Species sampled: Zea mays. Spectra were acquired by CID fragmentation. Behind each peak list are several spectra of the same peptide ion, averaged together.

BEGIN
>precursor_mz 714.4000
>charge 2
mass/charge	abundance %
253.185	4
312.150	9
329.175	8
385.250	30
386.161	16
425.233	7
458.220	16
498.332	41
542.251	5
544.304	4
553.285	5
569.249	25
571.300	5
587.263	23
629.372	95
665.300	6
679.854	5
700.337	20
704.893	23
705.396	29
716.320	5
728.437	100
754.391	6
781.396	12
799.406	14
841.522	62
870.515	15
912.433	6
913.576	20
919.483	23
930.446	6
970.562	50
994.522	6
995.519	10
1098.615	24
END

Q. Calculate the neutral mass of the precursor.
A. Taking the proton mass 1.00728 off the m/z and then multiplying by 2 gives 1426.785 Da.

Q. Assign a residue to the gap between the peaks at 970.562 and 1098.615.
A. The gap equals 128.053 and corresponds to glutamine (Q), which has a residue mass of 128.059.

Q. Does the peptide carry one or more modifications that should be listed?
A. No modifications to list.

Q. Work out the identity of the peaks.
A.
m/z 312.150: b3-H2O
m/z 329.175: int(SLQ)
m/z 385.250: y3
m/z 458.220: b4
m/z 498.332: y4
m/z 569.249: b5-H2O
m/z 587.263: b5
m/z 629.372: y5
m/z 700.337: b6
m/z 728.437: y6
m/z 781.396: b7-H2O
m/z 799.406: b7
m/z 841.522: y7
m/z 912.433: b8-H2O
m/z 930.446: b8
m/z 970.562: y8
m/z 1098.615: y9

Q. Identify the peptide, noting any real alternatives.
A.
1. ESLQELVMLPLR (99%)

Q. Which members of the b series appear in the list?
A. b4, b5, b6, b7 and b8.